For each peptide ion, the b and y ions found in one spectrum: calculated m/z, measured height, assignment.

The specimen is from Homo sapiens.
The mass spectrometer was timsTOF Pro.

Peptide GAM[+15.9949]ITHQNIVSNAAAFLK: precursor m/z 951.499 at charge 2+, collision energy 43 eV
1) 821.452: 100 (y8)
2) 627.292: 60 (b6)
3) 1081.546: 59 (b10)
4) 549.340: 58 (y5)
5) 734.420: 58 (y7)
6) 490.233: 55 (b5)
7) 620.377: 51 (y6)
8) 1033.604: 48 (y10)
9) 982.477: 43 (b9)
10) 920.520: 28 (y9)
11) 869.393: 27 (b8)
12) 478.302: 26 (y4)
13) 755.350: 14 (b7)
14) 1275.706: 14 (y12)

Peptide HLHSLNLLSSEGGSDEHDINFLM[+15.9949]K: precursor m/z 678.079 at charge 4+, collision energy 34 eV
1) 702.368: 100 (b6)
2) 815.452: 100 (b7)
3) 804.354: 98 (y14++)
4) 517.260: 98 (y8++)
5) 294.148: 89 (y2)
6) 351.688: 87 (b6++)
7) 408.230: 86 (b7++)
8) 947.928: 86 (y17++)
9) 581.782: 84 (y9++)
10) 388.209: 83 (b3)
11) 551.804: 83 (b10++)
12) 739.833: 75 (y13++)
13) 774.376: 75 (b15++)
14) 781.428: 68 (y6)
15) 891.386: 67 (y16++)
16) 407.232: 62 (y3)
17) 554.301: 62 (y4)
18) 1364.615: 60 (y11)
19) 711.322: 57 (y12++)
20) 928.536: 45 (b8)
21) 1033.514: 44 (y8)
22) 668.344: 37 (y5)
23) 1288.664: 37 (b12)
24) 896.455: 36 (y7)

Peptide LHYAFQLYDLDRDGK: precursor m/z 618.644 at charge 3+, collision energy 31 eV
1) 802.391: 100 (y13++)
2) 485.251: 77 (b4)
3) 1222.606: 64 (y10)
4) 251.150: 57 (b2)
5) 632.319: 45 (b5)
6) 854.410: 45 (b14++)
7) 703.373: 28 (y6)
8) 818.400: 26 (y7)
9) 981.464: 24 (y8)
10) 1094.548: 23 (y9)
11) 873.462: 21 (b7)
12) 760.378: 16 (b6)
13) 547.777: 11 (y9++)
14) 414.214: 10 (b3)
15) 491.235: 5 (y8++)

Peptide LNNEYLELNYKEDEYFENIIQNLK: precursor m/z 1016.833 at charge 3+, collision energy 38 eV
1) 1030.502: 100 (y16++)
2) 1103.994: 68 (b17++)
3) 965.939: 65 (b15++)
4) 1118.620: 56 (y9)
5) 1217.558: 54 (b19++)
6) 1338.129: 52 (b21++)
7) 1087.044: 50 (y17++)
8) 502.298: 44 (y4)
9) 634.283: 32 (b5)
10) 471.220: 31 (b4)
11) 1151.566: 31 (y18++)
12) 728.466: 12 (y6)
13) 615.382: 9 (y5)
14) 842.509: 7 (y7)

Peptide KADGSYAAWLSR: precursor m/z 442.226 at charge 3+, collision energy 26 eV
1) 622.283: 100 (b6)
2) 632.352: 95 (y5)
3) 459.220: 83 (b5)
4) 372.188: 76 (b4)
5) 561.314: 73 (y4)
6) 375.235: 69 (y3)
7) 262.151: 59 (y2)
8) 703.389: 53 (y6)
9) 866.452: 48 (y7)
10) 693.320: 47 (b7)
11) 764.357: 42 (b8)

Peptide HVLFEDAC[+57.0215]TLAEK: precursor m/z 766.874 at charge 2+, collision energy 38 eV
1) 497.287: 100 (b4)
2) 626.330: 71 (b5)
3) 237.135: 68 (b2)
4) 792.392: 64 (y7)
5) 347.193: 63 (y3)
6) 1296.614: 60 (y11)
7) 1183.530: 47 (y10)
8) 1073.472: 45 (b9)
9) 1395.682: 43 (y12)
10) 350.219: 41 (b3)
11) 972.424: 40 (b8)
12) 1036.462: 40 (y9)
13) 812.394: 33 (b7)

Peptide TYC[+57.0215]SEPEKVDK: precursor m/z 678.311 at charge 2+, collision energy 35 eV
1) 489.303: 100 (y4)
2) 931.473: 98 (y8)
3) 1091.504: 87 (y9)
4) 618.346: 77 (y5)
5) 715.398: 38 (y6)
6) 512.181: 36 (b4)

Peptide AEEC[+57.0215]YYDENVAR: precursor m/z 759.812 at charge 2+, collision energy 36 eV
1) 459.267: 100 (y4)
2) 246.156: 83 (y2)
3) 1029.464: 82 (y8)
4) 866.400: 81 (y7)
5) 703.337: 64 (y6)
6) 1318.537: 64 (y10)
7) 345.224: 61 (y3)
8) 330.130: 57 (b3)
9) 490.160: 54 (b4)
10) 653.224: 48 (b5)
11) 588.310: 41 (y5)
12) 1189.494: 28 (y9)

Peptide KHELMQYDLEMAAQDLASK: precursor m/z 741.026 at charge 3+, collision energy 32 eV
1) 803.426: 100 (y8)
2) 467.737: 84 (y9++)
3) 579.784: 57 (b9++)
4) 523.242: 56 (b8++)
5) 709.826: 55 (b11++)
6) 930.450: 52 (b7)
7) 644.306: 52 (b10++)
8) 732.389: 51 (y7)
9) 1158.561: 50 (b9)
10) 780.863: 49 (b13++)
11) 588.800: 45 (y11++)
12) 934.466: 41 (y9)
13) 533.293: 37 (y5)
14) 418.266: 32 (y4)
15) 902.406: 30 (b15++)
16) 639.328: 28 (b5)
17) 767.387: 28 (b6)
18) 1045.477: 28 (b8)
19) 661.352: 28 (y6)
20) 1063.509: 25 (y10)
21) 1287.604: 24 (b10)
22) 508.288: 23 (b4)
23) 913.937: 23 (y16++)
24) 745.344: 18 (b12++)
25) 844.892: 9 (b14++)
26) 1454.683: 4 (y13)

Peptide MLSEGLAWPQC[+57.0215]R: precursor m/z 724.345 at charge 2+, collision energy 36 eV
1) 631.312: 100 (b6)
2) 746.340: 87 (y5)
3) 1116.526: 85 (y9)
4) 560.261: 83 (y4)
5) 332.164: 82 (b3)
6) 335.150: 76 (y2)
7) 817.377: 65 (y6)
8) 888.428: 65 (b8)
9) 245.132: 64 (b2)
10) 987.483: 60 (y8)
11) 702.349: 53 (b7)
12) 930.461: 45 (y7)
13) 1203.557: 45 (y10)

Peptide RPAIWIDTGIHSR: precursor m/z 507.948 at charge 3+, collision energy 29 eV
1) 785.390: 100 (y7)
2) 335.685: 66 (y6++)
3) 562.317: 62 (b10++)
4) 898.474: 60 (y8)
5) 630.846: 58 (b11++)
6) 953.520: 55 (b8)
7) 852.473: 50 (b7)
8) 670.363: 49 (y6)
9) 624.362: 48 (b5)
10) 438.282: 47 (b4)
11) 512.294: 45 (y4)
12) 399.210: 41 (y3)
13) 737.446: 34 (b6)
14) 1010.542: 33 (b9)
15) 569.315: 25 (y5)
16) 1084.553: 6 (y9)

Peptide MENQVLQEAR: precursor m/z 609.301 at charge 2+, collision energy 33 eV
1) 616.341: 100 (y5)
2) 375.133: 92 (b3)
3) 261.090: 59 (b2)
4) 957.511: 54 (y8)
5) 715.410: 48 (y6)
6) 843.468: 43 (y7)
7) 503.257: 32 (y4)
8) 1086.554: 25 (y9)
9) 375.199: 20 (y3)